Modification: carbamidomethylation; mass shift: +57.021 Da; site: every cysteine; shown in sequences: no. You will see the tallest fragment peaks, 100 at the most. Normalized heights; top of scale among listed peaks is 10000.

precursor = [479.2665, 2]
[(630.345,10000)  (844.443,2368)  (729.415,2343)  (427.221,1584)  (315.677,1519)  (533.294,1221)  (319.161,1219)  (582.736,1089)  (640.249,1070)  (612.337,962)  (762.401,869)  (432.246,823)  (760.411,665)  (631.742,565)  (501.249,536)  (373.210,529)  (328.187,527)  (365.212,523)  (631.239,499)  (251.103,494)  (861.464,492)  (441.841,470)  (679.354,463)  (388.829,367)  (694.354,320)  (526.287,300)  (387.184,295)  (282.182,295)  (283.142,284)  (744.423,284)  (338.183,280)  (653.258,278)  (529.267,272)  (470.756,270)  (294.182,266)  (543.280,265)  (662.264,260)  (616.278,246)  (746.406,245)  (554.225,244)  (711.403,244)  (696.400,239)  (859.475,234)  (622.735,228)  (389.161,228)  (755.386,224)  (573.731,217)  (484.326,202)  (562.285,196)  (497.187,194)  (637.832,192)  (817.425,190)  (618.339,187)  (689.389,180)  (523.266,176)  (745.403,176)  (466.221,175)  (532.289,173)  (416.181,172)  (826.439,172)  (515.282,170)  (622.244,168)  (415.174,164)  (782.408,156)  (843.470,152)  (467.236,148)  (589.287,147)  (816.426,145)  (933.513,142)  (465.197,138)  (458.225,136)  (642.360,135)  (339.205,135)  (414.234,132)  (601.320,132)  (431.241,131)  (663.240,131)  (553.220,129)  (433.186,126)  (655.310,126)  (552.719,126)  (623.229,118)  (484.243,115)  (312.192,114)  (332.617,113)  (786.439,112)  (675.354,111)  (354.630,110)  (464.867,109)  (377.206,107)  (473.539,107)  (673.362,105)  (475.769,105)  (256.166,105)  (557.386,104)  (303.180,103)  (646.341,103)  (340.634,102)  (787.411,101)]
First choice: IDVPTLDGK (prob. 99%)
Elemental formula: C42H72N10O15; Calculated monoisotopic mass: 956.5179 Da; Bond coverage: 6 of 8; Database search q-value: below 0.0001; Protein match: Chaperone protein DnaJ (dnaJ, Q1DEA7); Measured neutral mass: 956.518 Da
Interpreted peaks:
internal-PTL-H2O: 294.182
internal-PTL: 312.192
y6 2+: 315.677
y3: 319.161
b3: 328.187
y7 2+: 365.212
y4-H2O: 414.234
internal-PTLD: 427.221
y4: 432.246
parent-NH3 2+: 470.756
internal-PTLDG: 484.243
y5-H2O: 515.282
b5: 526.287
y5: 533.294
y6-H2O: 612.337
y6: 630.345
y7-H2O: 711.403
y7: 729.415
y8-H2O: 826.439
y8: 844.443

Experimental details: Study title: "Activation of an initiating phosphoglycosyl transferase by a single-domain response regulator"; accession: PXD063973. Organism: Myxococcus xanthus DK 1622. Sample details: strain: DK1622 background; material: cells. Proteolysis was carried out with trypsin. Mass spectrometer Orbitrap Exploris 480, fragmentation HCD.